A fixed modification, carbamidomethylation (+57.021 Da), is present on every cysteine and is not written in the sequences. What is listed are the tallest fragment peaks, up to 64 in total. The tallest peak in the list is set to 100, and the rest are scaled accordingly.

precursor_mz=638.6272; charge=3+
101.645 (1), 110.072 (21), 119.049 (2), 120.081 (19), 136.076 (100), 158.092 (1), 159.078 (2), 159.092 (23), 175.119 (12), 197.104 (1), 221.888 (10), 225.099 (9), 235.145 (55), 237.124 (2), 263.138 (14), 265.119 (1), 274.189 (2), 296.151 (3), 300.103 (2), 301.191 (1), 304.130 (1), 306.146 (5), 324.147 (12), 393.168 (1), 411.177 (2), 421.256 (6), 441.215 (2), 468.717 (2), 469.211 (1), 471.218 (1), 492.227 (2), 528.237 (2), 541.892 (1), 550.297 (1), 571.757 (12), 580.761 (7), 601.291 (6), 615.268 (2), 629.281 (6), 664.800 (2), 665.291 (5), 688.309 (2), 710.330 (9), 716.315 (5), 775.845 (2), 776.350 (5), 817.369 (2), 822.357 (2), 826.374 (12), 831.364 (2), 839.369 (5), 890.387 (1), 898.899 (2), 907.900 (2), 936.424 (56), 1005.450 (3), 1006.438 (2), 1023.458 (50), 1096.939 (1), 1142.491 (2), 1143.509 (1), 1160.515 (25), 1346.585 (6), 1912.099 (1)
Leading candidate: VYTGFWHSPECEFVR
Chance of being right: 99%
Calculated mass: 1912.8567 Da
Precursor mass error: +1.6 ppm
Bonds covered: 13 of 14
Neutral mass: 1912.860 Da
Residues the ladder does not order: G4-F5
Labelled peaks: 136.076 = immonium Y; 936.424 = y7; 235.145 = a2; 1023.458 = y8; 1160.515 = y9; 159.092 = immonium W; 110.072 = immonium H; 120.081 = immonium F; 263.138 = b2; 826.374 = y13^2+; 175.119 = y1; 324.147 = WH internal; 571.757 = y9-18^2+; 225.099 = HS internal; 710.330 = y5; 580.761 = y9^2+; 421.256 = y3; 1346.585 = y10; 665.291 = y10-17^2+; 306.146 = TGF internal; 839.369 = y6; 296.151 = WH-28 internal; 1005.450 = y8-18; 775.845 = y12^2+; 907.900 = y14^2+; 664.800 = y10-18^2+; 492.227 = TGFW internal; 159.078 = TG internal; 411.177 = WHS internal; 817.369 = y13-18^2+; 898.899 = y14-18^2+; 468.717 = y7^2+; 237.124 = YT-28 internal; 528.237 = GFWH internal; 1006.438 = y8-17; 274.189 = y2; 197.104 = HS-28 internal; 469.211 = YTGF internal; 265.119 = YT internal; 550.297 = y4; 158.092 = y1-17; 393.168 = WHS-18 internal

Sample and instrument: The biological material was derived from Homo sapiens. Sample conditions: material: liver tissue; method: LC-MS/MS, Q Exactive HF. Fragmentation: HCD.